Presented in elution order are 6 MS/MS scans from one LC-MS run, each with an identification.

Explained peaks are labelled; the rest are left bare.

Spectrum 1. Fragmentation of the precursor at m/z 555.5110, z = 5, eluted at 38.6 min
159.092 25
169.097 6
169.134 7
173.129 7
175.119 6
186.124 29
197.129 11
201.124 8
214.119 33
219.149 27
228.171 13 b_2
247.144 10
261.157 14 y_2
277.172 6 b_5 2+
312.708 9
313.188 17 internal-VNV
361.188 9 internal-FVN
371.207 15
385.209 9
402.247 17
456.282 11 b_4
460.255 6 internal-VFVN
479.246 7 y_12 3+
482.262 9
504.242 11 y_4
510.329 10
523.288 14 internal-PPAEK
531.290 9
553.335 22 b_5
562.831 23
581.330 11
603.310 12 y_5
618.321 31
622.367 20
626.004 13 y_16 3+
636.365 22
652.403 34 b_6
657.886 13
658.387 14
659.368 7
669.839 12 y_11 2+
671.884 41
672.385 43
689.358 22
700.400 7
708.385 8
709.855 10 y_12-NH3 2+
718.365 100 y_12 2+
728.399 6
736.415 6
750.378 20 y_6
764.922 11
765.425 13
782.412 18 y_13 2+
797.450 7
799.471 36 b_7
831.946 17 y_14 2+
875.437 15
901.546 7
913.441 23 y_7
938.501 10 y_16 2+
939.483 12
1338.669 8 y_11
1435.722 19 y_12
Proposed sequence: VKVEPVFVNVVKPPAEKYFVNENK - secure
Monoisotopic mass: 2772.5214 Da
Matched intensity: 44%
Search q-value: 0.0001
Likely co-fragmented peptide: LRALRLETGNFAWASEGVAR, charge 4, m/z 555.05; its peaks: y_1 (175.119), y_4 (402.247), y_5 (531.290), y_6 (618.321), y_7 (689.358), y_8 (875.437)

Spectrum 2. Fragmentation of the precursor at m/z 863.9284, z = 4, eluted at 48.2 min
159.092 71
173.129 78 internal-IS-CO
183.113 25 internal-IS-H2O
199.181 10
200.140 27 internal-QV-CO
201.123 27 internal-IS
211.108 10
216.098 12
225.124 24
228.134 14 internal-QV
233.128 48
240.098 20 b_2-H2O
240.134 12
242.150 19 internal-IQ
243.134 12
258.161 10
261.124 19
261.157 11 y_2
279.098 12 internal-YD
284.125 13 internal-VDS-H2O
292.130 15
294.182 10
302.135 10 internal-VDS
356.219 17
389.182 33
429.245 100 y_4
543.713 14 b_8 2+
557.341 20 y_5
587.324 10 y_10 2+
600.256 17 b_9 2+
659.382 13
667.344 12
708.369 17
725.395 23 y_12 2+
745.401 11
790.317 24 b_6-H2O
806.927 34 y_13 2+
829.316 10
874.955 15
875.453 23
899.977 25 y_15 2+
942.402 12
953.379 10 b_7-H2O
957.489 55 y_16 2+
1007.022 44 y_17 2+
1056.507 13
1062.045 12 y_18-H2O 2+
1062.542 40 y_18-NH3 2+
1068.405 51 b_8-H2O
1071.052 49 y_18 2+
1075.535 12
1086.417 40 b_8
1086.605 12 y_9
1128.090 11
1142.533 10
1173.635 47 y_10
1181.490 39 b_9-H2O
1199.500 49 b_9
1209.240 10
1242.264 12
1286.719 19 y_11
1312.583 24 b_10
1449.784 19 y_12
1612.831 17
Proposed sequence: EQC(+57.02)DKFYDLIQVDSVYYISKC(+57.02)QLKPANK - secure
Monoisotopic mass: 3451.6792 Da
Matched intensity: 67%
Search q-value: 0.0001

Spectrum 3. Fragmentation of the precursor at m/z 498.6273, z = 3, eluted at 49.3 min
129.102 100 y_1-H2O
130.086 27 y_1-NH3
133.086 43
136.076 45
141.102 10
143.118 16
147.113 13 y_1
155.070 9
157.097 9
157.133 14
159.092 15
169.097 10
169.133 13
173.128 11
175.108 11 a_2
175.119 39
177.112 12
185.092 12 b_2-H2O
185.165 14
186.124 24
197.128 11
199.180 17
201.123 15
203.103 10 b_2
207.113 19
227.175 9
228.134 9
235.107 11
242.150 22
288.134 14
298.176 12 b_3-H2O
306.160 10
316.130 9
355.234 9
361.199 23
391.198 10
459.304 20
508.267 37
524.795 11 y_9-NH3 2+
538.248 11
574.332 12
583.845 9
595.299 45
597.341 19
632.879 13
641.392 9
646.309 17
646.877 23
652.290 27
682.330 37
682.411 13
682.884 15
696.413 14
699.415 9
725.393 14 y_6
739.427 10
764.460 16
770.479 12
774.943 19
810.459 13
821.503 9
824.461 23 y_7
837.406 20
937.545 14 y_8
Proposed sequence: TTLLQIVDNHVIK - probable
Monoisotopic mass: 1492.8613 Da
Matched intensity: 21%
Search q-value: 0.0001

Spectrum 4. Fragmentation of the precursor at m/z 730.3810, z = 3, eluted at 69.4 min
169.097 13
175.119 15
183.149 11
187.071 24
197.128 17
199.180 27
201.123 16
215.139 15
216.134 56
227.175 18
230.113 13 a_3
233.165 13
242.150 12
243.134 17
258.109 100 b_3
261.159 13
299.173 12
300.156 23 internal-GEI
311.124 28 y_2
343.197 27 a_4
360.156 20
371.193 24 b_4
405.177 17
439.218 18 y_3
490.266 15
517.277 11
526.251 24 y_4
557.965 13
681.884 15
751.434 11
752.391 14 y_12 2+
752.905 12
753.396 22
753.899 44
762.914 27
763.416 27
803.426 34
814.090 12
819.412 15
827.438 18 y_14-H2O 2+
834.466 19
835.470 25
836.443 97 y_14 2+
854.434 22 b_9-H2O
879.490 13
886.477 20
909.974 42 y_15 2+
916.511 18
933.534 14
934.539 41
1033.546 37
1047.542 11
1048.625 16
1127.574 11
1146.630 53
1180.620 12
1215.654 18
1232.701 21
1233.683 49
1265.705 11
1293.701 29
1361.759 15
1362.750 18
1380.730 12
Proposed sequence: AGEIFPASVLRFDFISKYE - probable
Monoisotopic mass: 2188.1205 Da
Matched intensity: 30%
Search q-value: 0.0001

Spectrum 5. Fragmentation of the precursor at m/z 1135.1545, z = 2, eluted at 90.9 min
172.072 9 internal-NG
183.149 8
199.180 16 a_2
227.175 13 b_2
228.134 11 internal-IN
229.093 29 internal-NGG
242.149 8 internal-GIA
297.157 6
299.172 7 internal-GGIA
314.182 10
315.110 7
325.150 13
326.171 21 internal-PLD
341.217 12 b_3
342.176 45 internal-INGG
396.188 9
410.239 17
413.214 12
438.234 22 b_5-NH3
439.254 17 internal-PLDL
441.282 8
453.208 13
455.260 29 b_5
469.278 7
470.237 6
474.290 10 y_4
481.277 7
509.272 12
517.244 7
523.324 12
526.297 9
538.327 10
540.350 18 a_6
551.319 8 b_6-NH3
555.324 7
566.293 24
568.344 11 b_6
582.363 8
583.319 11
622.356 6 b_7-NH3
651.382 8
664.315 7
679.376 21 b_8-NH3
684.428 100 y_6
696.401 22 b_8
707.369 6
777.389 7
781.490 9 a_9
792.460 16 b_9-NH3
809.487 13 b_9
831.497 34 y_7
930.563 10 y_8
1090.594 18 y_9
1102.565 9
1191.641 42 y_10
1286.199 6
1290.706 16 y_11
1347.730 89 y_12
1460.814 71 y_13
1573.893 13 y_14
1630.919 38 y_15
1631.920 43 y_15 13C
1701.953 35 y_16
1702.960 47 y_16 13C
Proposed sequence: IINGGIAGIIGVTC(+57.02)VFPLDLVK - secure
Monoisotopic mass: 2268.2916 Da
Matched intensity: 78%
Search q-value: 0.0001

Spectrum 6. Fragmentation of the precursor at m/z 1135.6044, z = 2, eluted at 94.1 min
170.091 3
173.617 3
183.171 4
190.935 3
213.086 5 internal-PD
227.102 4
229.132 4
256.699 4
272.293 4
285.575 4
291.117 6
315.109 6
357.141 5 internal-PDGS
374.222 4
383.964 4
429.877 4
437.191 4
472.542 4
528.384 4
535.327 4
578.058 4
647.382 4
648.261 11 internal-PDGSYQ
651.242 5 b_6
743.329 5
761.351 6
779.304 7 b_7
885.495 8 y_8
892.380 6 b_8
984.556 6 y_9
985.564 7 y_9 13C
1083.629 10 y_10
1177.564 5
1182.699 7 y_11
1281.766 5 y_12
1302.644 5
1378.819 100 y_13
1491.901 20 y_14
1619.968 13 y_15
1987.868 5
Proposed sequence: MPDGSYQLPVVVVMLGLAQPR - probable
Monoisotopic mass: 2269.1963 Da
Matched intensity: 67%
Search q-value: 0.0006

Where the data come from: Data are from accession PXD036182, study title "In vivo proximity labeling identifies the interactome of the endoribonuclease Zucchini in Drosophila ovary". Sample from Drosophila melanogaster. Sample details: material: ovary; genotype: transgenic Zucchini-TurboID; treatment: bait: Zucchini-TurboID; extract: streptavidin-enriched biotinylated peptides. Cleavage enzyme: trypsin. Precursors were fragmented using HCD; instrument: Orbitrap Eclipse.